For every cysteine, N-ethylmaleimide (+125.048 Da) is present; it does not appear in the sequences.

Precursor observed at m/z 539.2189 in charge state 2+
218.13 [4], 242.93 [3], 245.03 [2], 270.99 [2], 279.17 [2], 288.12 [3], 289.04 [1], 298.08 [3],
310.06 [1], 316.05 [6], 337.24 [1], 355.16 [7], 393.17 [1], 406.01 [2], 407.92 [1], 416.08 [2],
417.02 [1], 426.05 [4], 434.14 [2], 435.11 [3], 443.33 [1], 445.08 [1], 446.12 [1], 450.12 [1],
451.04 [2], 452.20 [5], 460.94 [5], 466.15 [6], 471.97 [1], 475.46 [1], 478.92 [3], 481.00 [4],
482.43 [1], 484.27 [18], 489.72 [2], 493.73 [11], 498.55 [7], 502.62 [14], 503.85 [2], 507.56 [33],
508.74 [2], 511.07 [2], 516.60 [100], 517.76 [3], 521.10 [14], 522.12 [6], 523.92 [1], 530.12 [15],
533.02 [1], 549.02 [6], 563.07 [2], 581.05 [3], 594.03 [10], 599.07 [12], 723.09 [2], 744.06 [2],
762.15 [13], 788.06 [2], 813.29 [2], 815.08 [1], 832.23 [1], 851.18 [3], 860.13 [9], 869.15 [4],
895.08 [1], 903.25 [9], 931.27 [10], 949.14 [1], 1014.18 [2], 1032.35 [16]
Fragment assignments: y2 (218.13) | y3 (355.16) | y4 (484.27) | y5 (599.07) | y6 (762.15) | b2 (316.05) | b3 (478.92) | b4 (594.03) | b6 (860.13) | b7 (931.27) | b2-H2O (298.08) | a2 (288.12) | a7 (903.25) | precursor-H2O²⁺ (530.12)
Best hit: CSYDEHAK (confident)
PTMs: only the fixed ones; Precursor error: -0.1 ppm; Share of listed intensity explained: 28%; Backbone bonds with an ion: 6 of 7; Source protein: Albumin (Alb, P07724); Species: Mus musculus; Neutral mass: 1076.423 Da; Order taken from the database: C1-S2

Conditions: The proteins underwent trypsin digestion. Precursors were fragmented using CID; instrument: Orbitrap Fusion Lumos. Expect fragment mass errors of up to 0.5 m/z.